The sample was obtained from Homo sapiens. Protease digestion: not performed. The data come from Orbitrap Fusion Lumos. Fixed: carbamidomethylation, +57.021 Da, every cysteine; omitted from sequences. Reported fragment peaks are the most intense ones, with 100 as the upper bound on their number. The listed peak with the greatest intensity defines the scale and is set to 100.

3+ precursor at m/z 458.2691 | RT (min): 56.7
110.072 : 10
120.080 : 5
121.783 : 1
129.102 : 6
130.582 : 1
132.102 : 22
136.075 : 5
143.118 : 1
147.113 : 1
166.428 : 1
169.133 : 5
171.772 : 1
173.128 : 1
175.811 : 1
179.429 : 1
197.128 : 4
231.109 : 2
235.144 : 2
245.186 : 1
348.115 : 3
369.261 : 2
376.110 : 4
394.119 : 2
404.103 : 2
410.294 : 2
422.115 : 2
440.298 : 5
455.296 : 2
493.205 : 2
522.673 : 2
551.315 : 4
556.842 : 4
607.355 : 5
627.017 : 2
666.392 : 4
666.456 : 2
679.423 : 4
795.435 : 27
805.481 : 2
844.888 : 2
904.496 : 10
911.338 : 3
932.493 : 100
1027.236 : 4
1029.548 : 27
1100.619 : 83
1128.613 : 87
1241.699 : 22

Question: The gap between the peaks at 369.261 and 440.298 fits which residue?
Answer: The separation is 71.037, consistent with alanine (A) at residue mass 71.037.

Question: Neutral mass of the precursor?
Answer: 1371.785 Da, calculated as (m/z − 1.00728) × 3.

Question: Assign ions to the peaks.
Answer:
132.102  y1 +L
245.186  y2 +L
369.261  b3 +LRV
440.298  b4 +A
666.392  b6 +PE
795.435  b7 +E
932.493  b8 +H
1029.548  b9 +P
1128.613  b10 +V
1241.699  b11 +L
904.496  a8
1100.619  a10
169.133  int PV-CO
197.128  int PV
493.205  int PEEH
110.072  imm H

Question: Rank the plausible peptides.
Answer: LRVAPEEHPVLL
Estimated confidence: 99%

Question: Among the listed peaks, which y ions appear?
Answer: y1 and y2.

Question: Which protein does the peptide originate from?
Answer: Actin, cytoplasmic 2 (ACTG1, P63261), residues 94 to 105 (shared; other genes: 2).

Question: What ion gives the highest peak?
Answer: The peak at m/z 932.493 comes from b8, that is, the first 8 residues (LRVAPEEH), charge 1+.